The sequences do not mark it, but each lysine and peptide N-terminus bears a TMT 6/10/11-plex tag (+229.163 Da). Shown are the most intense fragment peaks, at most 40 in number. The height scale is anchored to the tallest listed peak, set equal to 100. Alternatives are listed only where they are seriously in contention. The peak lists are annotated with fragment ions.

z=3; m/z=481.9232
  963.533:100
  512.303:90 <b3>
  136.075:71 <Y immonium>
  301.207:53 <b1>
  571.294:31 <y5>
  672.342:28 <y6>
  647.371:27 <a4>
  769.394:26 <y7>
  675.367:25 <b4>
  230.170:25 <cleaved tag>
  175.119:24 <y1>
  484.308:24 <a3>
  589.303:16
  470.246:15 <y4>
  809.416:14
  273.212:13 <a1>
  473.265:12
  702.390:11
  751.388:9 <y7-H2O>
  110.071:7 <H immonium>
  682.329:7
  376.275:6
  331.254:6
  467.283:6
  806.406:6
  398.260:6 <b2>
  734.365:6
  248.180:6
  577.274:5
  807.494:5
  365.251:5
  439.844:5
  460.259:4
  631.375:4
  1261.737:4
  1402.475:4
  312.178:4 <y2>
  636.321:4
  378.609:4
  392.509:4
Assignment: APNYPTTGTHR
Confidence: 0.99
Other possibilities: none found
Modifications: only the fixed ones
Calculated mass: 1442.7469 Da
Explained intensity: 66%
Protein: NIF3-like protein 1 (NIF3L1, A0A8C0TGA9)
Taxon: Canis lupus
Order taken from the database: G8-T9

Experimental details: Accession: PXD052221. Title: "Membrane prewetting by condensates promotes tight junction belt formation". Organism: Canis lupus familiaris. APEX2 biotin-phenol labelling, SP3 digestion with trypsin, TMT10plex labelling, high-pH fractionation into 6 fractions, nanoLC on Orbitrap Fusion Lumos, data-dependent acquisition. Recorded for this sample: strain: MDCK-II. Digestion protease: trypsin. The spectra were recorded on Orbitrap Fusion Lumos.